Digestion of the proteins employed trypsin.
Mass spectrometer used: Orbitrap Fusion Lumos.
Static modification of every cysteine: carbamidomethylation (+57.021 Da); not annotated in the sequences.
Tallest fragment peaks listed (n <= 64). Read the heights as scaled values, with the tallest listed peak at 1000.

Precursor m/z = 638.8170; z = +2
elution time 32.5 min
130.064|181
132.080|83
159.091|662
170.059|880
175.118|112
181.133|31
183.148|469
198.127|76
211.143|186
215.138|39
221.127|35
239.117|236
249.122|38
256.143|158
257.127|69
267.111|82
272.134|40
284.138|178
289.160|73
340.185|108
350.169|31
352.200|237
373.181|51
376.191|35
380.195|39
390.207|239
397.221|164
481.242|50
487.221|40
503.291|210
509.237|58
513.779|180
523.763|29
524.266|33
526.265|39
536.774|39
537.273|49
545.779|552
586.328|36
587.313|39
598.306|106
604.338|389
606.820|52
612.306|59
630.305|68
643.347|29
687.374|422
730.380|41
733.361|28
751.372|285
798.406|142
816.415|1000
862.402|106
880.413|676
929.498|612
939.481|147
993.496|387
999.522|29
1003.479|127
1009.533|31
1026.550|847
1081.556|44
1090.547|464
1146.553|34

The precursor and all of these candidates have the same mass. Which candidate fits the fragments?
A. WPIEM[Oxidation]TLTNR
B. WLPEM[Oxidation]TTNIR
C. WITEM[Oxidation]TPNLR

Best fit: A
Matched b and y ion counts: 14 for A, 10 for B and 3 for C.

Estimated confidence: confident, 99%
Peak annotations:
| m/z | ion |
|---|---|
| 175.118 | y1 |
| 289.160 | y2 |
| 390.207 | y3 |
| 503.291 | y4 |
| 604.338 | y5 |
| 751.372 | y6 |
| 376.191 | y6 2+ |
| 880.413 | y7 |
| 993.496 | y8 |
| 1090.547 | y9 |
| 545.779 | y9 2+ |
| 284.138 | b2 |
| 397.221 | b3 |
| 526.265 | b4 |
| 272.134 | y2-NH3 |
| 373.181 | y3-NH3 |
| 586.328 | y5-H2O |
| 587.313 | y5-NH3 |
| 687.374 | y6-CH4SO |
| 733.361 | y6-H2O |
| 816.415 | y7-CH4SO |
| 862.402 | y7-H2O |
| 929.498 | y8-CH4SO |
| 1026.550 | y9-CH4SO |
| 513.779 | y9-CH4SO 2+ |
| 536.774 | y9-H2O 2+ |
| 256.143 | a2 |
| 606.820 | precursor-CH4SO 2+ |
| 630.305 | precursor-NH3 2+ |
| 183.148 | int(PI-CO) |
| 211.143 | int(PI) |
| 215.138 | int(TL) |
| 340.185 | int(PIE) |
| 487.221 | int(PIEM[Oxidation]) |
| 159.091 | imm W |
| 537.273 | y9-H2O 2+ isotope |